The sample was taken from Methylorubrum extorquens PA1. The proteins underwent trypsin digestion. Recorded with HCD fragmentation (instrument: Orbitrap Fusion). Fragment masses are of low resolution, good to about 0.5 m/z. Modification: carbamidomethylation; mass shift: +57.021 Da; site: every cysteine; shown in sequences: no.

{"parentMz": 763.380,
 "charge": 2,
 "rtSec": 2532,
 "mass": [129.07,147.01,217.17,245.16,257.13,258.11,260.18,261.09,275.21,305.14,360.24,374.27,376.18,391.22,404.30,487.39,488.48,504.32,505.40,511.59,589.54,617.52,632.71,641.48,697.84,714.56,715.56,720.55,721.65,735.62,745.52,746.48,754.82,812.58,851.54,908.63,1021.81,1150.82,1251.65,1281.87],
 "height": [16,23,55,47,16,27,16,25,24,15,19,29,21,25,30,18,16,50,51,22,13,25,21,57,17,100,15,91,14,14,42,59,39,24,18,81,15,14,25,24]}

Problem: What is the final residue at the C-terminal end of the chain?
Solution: Lysine, i.e. K.

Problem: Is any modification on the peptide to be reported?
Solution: No modifications to list.

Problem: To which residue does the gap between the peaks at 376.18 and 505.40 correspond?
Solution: For a gap of 129.22, the match is glutamate (E), with residue mass 129.04.

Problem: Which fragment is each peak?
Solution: 147.01: y1; 275.21: y2; 374.27: y3; 617.52: y5; 714.56: y6; 851.54: y7; 908.63: y8; 1021.81: y9; 511.59: y9++; 1150.82: y10; 1281.87: y11; 641.48: y11++; 697.84: y12++; 245.16: b2; 376.18: b3; 505.40: b4; 812.58: b7; 1251.65: b11; 129.07: y1-H2O; 257.13: y2-H2O; 258.11: y2-NH3; 487.39: b4-H2O; 217.17: a2; 754.82: p-H2O++; 715.56: y6 13C

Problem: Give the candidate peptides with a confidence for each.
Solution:
1) MLMEIGHPENVQK - 0.99

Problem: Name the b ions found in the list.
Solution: b2, b3, b4, b7 and b11.